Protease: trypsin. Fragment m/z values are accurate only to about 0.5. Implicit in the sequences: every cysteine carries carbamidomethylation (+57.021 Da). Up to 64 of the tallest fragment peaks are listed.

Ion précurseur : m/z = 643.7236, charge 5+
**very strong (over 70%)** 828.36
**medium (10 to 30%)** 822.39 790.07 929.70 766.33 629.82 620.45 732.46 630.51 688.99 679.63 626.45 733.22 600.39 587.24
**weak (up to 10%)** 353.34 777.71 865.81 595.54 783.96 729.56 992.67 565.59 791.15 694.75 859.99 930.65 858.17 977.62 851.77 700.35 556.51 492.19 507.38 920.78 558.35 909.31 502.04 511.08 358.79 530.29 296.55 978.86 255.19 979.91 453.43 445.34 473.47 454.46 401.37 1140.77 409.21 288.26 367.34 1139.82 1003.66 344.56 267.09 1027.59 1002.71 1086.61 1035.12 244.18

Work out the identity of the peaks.
473.47 [y4]; 629.82 [y10++]; 679.63 [y11++ +V]; 977.62 [y16++]; 732.46 [y18+++ +LQ]; 766.33 [y19+++ +T]; 790.07 [y20+++ +A]; 828.36 [y21+++ +D]; 865.81 [y22+++ +I]; 507.38 [b4]; 620.45 [b5 +L]; 929.70 [b16++]

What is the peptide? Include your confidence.
LQHQLIDATLQHTDNEVEEQVYHLNAR, probability 0.99